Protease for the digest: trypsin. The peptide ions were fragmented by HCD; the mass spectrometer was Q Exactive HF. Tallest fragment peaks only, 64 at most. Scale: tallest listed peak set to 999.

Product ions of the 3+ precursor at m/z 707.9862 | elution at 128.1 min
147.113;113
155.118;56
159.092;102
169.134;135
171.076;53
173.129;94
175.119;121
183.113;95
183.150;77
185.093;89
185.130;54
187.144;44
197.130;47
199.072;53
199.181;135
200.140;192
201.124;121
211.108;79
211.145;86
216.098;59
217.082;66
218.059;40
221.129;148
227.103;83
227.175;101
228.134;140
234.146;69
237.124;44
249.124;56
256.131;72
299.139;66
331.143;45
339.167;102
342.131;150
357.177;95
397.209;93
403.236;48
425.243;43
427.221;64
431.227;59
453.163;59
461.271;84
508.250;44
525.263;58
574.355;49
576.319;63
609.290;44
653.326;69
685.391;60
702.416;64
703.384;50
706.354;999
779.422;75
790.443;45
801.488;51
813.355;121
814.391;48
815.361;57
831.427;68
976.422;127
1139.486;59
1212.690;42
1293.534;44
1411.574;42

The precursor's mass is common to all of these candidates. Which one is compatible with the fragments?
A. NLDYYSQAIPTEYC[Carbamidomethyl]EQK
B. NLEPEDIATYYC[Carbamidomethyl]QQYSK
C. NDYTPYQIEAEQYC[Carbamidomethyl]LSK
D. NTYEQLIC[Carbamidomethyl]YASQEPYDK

B, which is NLEPEDIATYYC[Carbamidomethyl]QQYSK.

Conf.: 0.99
Marked peaks:
mz,ion
147.113,y1+
200.140,a2+
211.108,b2-NH3+
228.134,b2+
234.146,y2+
339.167,b3-H2O+
342.131,int(PED)
357.177,b3+
397.209,y3+
525.263,y4+
653.326,y5+
813.355,y6+
976.422,y7+
1139.486,y8+